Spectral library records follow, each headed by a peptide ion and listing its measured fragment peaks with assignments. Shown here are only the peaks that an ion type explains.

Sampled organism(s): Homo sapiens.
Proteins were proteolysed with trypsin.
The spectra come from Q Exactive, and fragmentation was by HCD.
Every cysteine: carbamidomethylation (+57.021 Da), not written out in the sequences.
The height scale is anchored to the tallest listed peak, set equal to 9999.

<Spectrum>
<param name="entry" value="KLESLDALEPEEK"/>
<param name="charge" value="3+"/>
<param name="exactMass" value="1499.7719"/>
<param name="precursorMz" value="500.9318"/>
<ms2>
  <p productMz="757.4082" h="9999" ion="b7"/>
  <p productMz="613.2834" h="7766" ion="y5-H2O"/>
  <p productMz="686.3698" h="7334" ion="b6"/>
  <p productMz="129.1024" h="7014" ion="y1-H2O"/>
  <p productMz="102.0554" h="6897" ion="E immonium"/>
  <p productMz="276.1552" h="6305" ion="y2"/>
  <p productMz="258.1439" h="5359" ion="y2-H2O"/>
  <p productMz="491.7566" h="4378" ion="b9-NH3^2"/>
  <p productMz="356.1443" h="3752" ion="int EPE"/>
  <p productMz="631.2939" h="3689" ion="y5"/>
  <p productMz="387.1863" h="2701" ion="y3-H2O"/>
  <p productMz="147.1124" h="2631" ion="y1"/>
  <p productMz="251.6290" h="2483" ion="y4^2"/>
  <p productMz="571.3442" h="2239" ion="b5"/>
  <p productMz="744.3730" h="2227" ion="y6"/>
  <p productMz="458.2598" h="2224" ion="b4"/>
  <p productMz="371.2292" h="1631" ion="b3"/>
  <p productMz="405.1989" h="1586" ion="y3"/>
  <p productMz="338.1327" h="1550" ion="int EPE-H2O"/>
  <p productMz="130.0860" h="1534" ion="y1-NH3"/>
  <p productMz="870.4930" h="1442" ion="b8"/>
  <p productMz="729.4103" h="1291" ion="a7"/>
  <p productMz="440.2487" h="1201" ion="b4-H2O"/>
  <p productMz="300.1557" h="1180" ion="int LDA"/>
  <p productMz="739.4016" h="1157" ion="b7-H2O"/>
</ms2>
</Spectrum>
P(correct): 99%

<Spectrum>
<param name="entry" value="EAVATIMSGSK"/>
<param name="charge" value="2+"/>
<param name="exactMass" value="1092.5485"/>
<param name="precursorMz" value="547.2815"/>
<ms2>
  <p productMz="794.4101" h="9999" ion="y8"/>
  <p productMz="723.3682" h="9331" ion="y7"/>
  <p productMz="201.0870" h="8985" ion="b2"/>
  <p productMz="129.1023" h="8258" ion="y1-H2O"/>
  <p productMz="173.0921" h="7733" ion="a2"/>
  <p productMz="509.2393" h="7113" ion="y5"/>
  <p productMz="282.1449" h="4466" ion="b3-H2O"/>
  <p productMz="378.1985" h="4457" ion="y4"/>
  <p productMz="183.0768" h="4320" ion="b2-H2O"/>
  <p productMz="622.3242" h="4305" ion="y6"/>
  <p productMz="147.1128" h="4078" ion="y1"/>
  <p productMz="272.1624" h="2825" ion="a3"/>
  <p productMz="102.0554" h="2634" ion="a1"/>
  <p productMz="438.2357" h="2360" ion="y9-H2O^2"/>
  <p productMz="291.1652" h="1994" ion="y3"/>
  <p productMz="893.4865" h="1805" ion="y9"/>
  <p productMz="130.0867" h="1743" ion="y1-NH3"/>
  <p productMz="388.6990" h="1568" ion="y8-H2O^2"/>
  <p productMz="776.3943" h="1565" ion="y8-H2O"/>
  <p productMz="234.1456" h="1353" ion="y2"/>
  <p productMz="300.1552" h="1327" ion="b3"/>
</ms2>
</Spectrum>
P(correct): 99%

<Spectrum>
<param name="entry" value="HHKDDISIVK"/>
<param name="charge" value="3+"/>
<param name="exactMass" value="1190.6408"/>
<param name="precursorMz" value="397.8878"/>
<ms2>
  <p productMz="86.0971" h="9999" ion="L/I immonium"/>
  <p productMz="110.0718" h="6630" ion="H immonium"/>
  <p productMz="129.1026" h="6244" ion="y1-H2O"/>
  <p productMz="84.0814" h="5185" ion="K-NH3 immonium"/>
  <p productMz="147.1131" h="3464" ion="y1"/>
  <p productMz="130.0865" h="3166" ion="y1-NH3"/>
  <p productMz="246.1812" h="1606" ion="y2"/>
  <p productMz="201.1237" h="1473" ion="int IS"/>
  <p productMz="275.1255" h="1332" ion="b2"/>
  <p productMz="317.1420" h="1223" ion="b5^2"/>
  <p productMz="173.1286" h="1011" ion="int IS-CO"/>
  <p productMz="446.2981" h="983" ion="y4"/>
  <p productMz="417.1965" h="964" ion="b7^2"/>
  <p productMz="633.2763" h="844" ion="b5"/>
  <p productMz="259.6274" h="755" ion="b4^2"/>
  <p productMz="833.3956" h="640" ion="b7"/>
  <p productMz="202.1139" h="511" ion="b3^2"/>
  <p productMz="373.6824" h="391" ion="b6^2"/>
  <p productMz="215.1380" h="359" ion="y4-NH3^2"/>
  <p productMz="228.1724" h="358" ion="y2-H2O"/>
</ms2>
</Spectrum>
P(correct): 99%

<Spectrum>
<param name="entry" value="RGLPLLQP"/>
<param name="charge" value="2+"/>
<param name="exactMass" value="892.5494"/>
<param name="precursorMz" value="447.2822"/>
<ms2>
  <p productMz="537.3514" h="9999" ion="b5"/>
  <p productMz="116.0710" h="9760" ion="y1"/>
  <p productMz="650.4352" h="7197" ion="b6"/>
  <p productMz="622.4391" h="5068" ion="a6"/>
  <p productMz="778.4925" h="4338" ion="b7"/>
  <p productMz="750.4982" h="3659" ion="a7"/>
  <p productMz="227.1024" h="2993" ion="y2-NH3"/>
  <p productMz="101.0713" h="2771" ion="Q immonium"/>
  <p productMz="509.3536" h="2477" ion="a5"/>
  <p productMz="226.1183" h="2466" ion="y2-H2O"/>
  <p productMz="327.2153" h="2375" ion="b3"/>
  <p productMz="242.1492" h="846" ion="int LQ"/>
  <p productMz="550.3198" h="513" ion="y5-NH3"/>
  <p productMz="212.6359" h="348" ion="b4^2"/>
</ms2>
</Spectrum>
P(correct): 99%